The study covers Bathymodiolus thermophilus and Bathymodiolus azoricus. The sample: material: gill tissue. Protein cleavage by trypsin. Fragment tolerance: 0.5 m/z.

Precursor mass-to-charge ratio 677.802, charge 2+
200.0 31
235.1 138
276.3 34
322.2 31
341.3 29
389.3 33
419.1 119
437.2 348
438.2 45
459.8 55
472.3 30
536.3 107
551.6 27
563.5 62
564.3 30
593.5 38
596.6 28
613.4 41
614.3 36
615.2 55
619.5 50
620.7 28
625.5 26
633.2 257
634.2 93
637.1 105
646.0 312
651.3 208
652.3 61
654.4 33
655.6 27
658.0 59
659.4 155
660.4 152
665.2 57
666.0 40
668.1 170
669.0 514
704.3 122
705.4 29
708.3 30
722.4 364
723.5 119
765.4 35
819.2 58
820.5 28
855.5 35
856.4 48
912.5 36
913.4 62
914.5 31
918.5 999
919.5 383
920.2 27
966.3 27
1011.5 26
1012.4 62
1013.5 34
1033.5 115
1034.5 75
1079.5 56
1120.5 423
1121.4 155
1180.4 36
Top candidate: SM[Oxidation]SDPVADM[Oxidation]LTR [firm, 99%]
Modified residues: oxidation on M2 and oxidation on M9
Molecular formula: C53H91N15O22S2
Calculated mass: 1353.5905 Da
Bonds covered: 9 of 11
Observed mass: 1353.589 Da
Residues the ladder does not order: S1-M2, P5-V6
Fragment assignments: 276.3 is y2 | 389.3 is y3 | 536.3 is y4 | 651.3 is y5 | 722.4 is y6 | 918.5 is y8 | 459.8 is y8++ | 1033.5 is y9 | 1120.5 is y10 | 235.1 is b2 | 322.2 is b3 | 437.2 is b4 | 633.2 is b6 | 704.3 is b7 | 819.2 is b8 | 966.3 is b9 | 1079.5 is b10 | 1180.4 is b11 | 419.1 is b4-H2O | 615.2 is b6-H2O | 669.0 is precursor-H2O++ | 438.2 is b4 M+1 | 634.2 is b6 M+1 | 652.3 is y5 M+1 | 705.4 is b7 M+1 | 723.5 is y6 M+1 | 919.5 is y8 M+1 | 1034.5 is y9 M+1 | 1121.4 is y10 M+1